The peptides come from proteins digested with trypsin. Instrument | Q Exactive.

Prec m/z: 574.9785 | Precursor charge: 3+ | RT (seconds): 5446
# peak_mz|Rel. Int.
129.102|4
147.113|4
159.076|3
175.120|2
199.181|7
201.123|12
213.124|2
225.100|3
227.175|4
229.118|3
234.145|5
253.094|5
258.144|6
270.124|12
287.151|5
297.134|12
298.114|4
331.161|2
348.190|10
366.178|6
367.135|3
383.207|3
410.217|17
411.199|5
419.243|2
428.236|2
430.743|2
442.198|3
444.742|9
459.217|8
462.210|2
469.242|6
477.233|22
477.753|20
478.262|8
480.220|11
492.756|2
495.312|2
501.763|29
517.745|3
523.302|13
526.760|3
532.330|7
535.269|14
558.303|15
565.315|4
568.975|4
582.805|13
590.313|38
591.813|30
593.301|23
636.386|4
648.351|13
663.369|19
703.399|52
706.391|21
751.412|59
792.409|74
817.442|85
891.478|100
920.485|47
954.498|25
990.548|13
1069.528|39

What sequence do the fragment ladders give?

The precursor ion (m/z 574.9785, charge 3+) has a neutral mass of 1721.914 Da.

We read the y series from the C-terminus, starting from water plus a proton (19.018):
y1 147.113: +128.095 = K
y2 234.145: +87.032 = S
y3 348.190: +114.045 = N
y4 477.233: +129.043 = E
y5 590.313: +113.080 = L/I
y6 703.399: +113.086 = L/I
y7 817.442: +114.043 = N
y8 954.498: +137.056 = H
y9 1069.528: +115.030 = D
Subtracting the last y ion from MH+: 653.39 = unidentified residues

Reading, N- to C-terminus: {653.39}DHNLLENSK (unresolved stretches are given as masses). Any L could be I.

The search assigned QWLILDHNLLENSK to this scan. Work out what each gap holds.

Gap 653.39 -> QWLIL (653.390)
The whole peptide comes to 1721.910 Da, against 1721.914 measured.

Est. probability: 99%
Ions assigned:
- 129.102: y1-H2O
- 147.113: y1
- 199.181: int. LI-CO
- 201.123: int. LD-CO
- 225.100: int. DH-CO
- 227.175: int. LI
- 229.118: int. LD
- 234.145: y2
- 253.094: int. DH
- 287.151: a2
- 297.134: b2-H2O
- 298.114: b2-NH3
- 331.161: y3-NH3
- 348.190: y3
- 366.178: int. LDH
- 367.135: int. DHN
- 410.217: b3-H2O
- 411.199: b3-NH3
- 428.236: b3
- 444.742: b7-H2O²⁺
- 459.217: y4-H2O
- 469.242: y8-NH3²⁺
- 477.233: y4
- 477.753: y8²⁺
- 480.220: int. LDHN
- 501.763: b8-H2O²⁺
- 523.302: b4-H2O
- 526.760: y9-NH3²⁺
- 535.269: y9²⁺
- 558.303: b9-H2O²⁺
- 568.975: prec-H2O³⁺
- 582.805: y10-H2O²⁺
- 590.313: y5
- 591.813: y10²⁺
- 636.386: b5-H2O
- 648.351: y11²⁺
- 703.399: y6
- 751.412: b6-H2O
- 817.442: y7
- 954.498: y8
- 1069.528: y9